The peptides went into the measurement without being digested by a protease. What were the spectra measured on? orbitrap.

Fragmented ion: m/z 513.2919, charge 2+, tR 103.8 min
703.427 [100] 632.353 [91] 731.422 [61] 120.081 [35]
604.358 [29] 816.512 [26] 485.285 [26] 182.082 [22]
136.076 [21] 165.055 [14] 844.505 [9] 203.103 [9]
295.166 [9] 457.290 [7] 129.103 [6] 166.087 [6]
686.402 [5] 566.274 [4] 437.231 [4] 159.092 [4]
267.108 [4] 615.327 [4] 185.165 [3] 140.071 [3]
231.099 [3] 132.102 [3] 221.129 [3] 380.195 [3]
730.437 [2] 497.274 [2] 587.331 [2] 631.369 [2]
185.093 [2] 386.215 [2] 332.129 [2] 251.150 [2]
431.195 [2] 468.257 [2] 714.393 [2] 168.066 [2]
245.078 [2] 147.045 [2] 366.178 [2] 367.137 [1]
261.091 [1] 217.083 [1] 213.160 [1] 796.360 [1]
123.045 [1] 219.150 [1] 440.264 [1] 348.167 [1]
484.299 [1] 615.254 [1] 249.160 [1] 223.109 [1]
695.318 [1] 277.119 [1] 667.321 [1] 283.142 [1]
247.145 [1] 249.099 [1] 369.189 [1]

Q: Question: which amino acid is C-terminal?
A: Y, that is, tyrosine.

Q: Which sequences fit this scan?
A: RAASVFVLY
Probability correct: 0.99

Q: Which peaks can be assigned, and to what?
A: 120.081: F immonium | 136.076: Y immonium | 182.082: y_1 | 185.165: int. VL-28 | 213.160: int. VL | 219.150: int. VF-28 | 247.145: int. VF | 295.166: y_2 | 369.189: b_4-17 | 386.215: b_4 | 457.290: a_5 | 468.257: b_5-17 | 485.285: b_5 | 604.358: a_6 | 615.327: b_6-17 | 632.353: b_6 | 703.427: a_7 | 714.393: b_7-17 | 731.422: b_7 | 816.512: a_8 | 844.505: b_8